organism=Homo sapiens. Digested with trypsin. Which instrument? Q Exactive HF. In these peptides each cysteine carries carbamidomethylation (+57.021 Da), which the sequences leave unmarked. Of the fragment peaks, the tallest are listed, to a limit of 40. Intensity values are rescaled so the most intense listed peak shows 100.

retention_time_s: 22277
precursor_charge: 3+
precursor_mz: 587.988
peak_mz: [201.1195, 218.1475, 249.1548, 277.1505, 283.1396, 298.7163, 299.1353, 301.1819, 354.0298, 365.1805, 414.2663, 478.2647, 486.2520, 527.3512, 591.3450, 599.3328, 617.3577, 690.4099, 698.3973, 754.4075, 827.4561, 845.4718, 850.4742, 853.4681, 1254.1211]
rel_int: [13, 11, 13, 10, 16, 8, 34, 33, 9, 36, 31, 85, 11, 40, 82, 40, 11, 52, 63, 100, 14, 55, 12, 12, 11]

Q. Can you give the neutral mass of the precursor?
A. By the relation M = (m/z − 1.00728) × 3, M is 1760.942 Da.

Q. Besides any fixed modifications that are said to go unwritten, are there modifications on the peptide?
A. Yes, as follows: oxidation on M12.

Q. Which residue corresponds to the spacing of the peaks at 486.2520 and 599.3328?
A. For a gap of 113.0808, the match is leucine or isoleucine (L/I), with residue mass 113.0841.

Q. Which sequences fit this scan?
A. {"DLKELVFYYLIM[Oxidation]AK": "99%"}

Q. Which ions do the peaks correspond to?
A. 218.1475 -> y_2, 365.1805 -> y_3, 478.2647 -> y_4, 591.3450 -> y_5, 754.4075 -> y_6, 486.2520 -> b_4, 599.3328 -> b_5, 698.3973 -> b_6, 845.4718 -> b_7, 301.1819 -> y_3-CH4SO, 414.2663 -> y_4-CH4SO, 527.3512 -> y_5-CH4SO, 690.4099 -> y_6-CH4SO, 853.4681 -> y_7-CH4SO, 827.4561 -> b_7-H2O, 201.1195 -> a_2, 249.1548 -> int. YL-CO, 277.1505 -> int. YL